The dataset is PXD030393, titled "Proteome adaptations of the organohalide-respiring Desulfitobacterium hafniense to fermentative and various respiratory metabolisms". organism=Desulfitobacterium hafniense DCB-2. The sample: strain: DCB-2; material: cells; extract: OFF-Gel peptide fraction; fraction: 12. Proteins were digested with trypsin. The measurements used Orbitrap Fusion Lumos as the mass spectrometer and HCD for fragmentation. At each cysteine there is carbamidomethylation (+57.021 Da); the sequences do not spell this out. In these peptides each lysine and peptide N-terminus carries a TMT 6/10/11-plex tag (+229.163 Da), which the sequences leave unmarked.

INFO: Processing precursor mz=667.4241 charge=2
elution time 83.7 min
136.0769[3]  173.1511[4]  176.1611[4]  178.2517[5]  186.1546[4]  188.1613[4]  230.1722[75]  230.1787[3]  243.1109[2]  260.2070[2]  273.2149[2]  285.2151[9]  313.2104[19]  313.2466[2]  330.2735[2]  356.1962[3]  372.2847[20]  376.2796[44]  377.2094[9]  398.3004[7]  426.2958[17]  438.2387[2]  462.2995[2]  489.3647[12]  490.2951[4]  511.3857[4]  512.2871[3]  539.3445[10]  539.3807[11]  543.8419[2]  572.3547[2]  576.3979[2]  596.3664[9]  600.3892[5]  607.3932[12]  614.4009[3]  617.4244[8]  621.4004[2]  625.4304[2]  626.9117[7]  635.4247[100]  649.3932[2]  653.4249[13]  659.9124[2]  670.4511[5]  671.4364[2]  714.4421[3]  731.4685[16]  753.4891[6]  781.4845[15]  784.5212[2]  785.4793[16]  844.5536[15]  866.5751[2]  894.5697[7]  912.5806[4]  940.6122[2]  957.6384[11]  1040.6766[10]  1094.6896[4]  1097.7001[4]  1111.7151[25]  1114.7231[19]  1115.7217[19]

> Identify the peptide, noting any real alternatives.
M(+15.99)ILNQLK (confident, 99%)

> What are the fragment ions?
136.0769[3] [?]  173.1511[4] [?]  176.1611[4] [?]  178.2517[5] [?]  186.1546[4] [?]  188.1613[4] [?]  230.1722[75] [whole tag]  230.1787[3] [?]  243.1109[2] [?]  260.2070[2] [?]  273.2149[2] [?]  285.2151[9] [?]  313.2104[19] [?]  313.2466[2] [?]  330.2735[2] [?]  356.1962[3] [internal-LNQ]  372.2847[20] [?]  376.2796[44] [y1]  377.2094[9] [b1]  398.3004[7] [?]  426.2958[17] [b2-CH4SO]  438.2387[2] [?]  462.2995[2] [a2]  489.3647[12] [y2]  490.2951[4] [b2]  511.3857[4] [?]  512.2871[3] [?]  539.3445[10] [?]  539.3807[11] [b3-CH4SO]  543.8419[2] [?]  572.3547[2] [?]  576.3979[2] [?]  596.3664[9] [?]  600.3892[5] [?]  607.3932[12] [?]  614.4009[3] [?]  617.4244[8] [y3]  621.4004[2] [?]  625.4304[2] [?]  626.9117[7] [?]  635.4247[100] [precursor-CH4SO^2+]  649.3932[2] [?]  653.4249[13] [b4-CH4SO]  659.9124[2] [?]  670.4511[5] [?]  671.4364[2] [?]  714.4421[3] [y4-NH3]  731.4685[16] [y4]  753.4891[6] [?]  781.4845[15] [b5-CH4SO]  784.5212[2] [?]  785.4793[16] [?]  844.5536[15] [y5]  866.5751[2] [?]  894.5697[7] [b6-CH4SO]  912.5806[4] [?]  940.6122[2] [y6-NH3]  957.6384[11] [y6]  1040.6766[10] [?]  1094.6896[4] [?]  1097.7001[4] [?]  1111.7151[25] [?]  1114.7231[19] [?]  1115.7217[19] [?]

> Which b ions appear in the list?
b1 and b2.

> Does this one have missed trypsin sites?
None present.

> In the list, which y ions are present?
y1, y2, y3, y4, y5 and y6.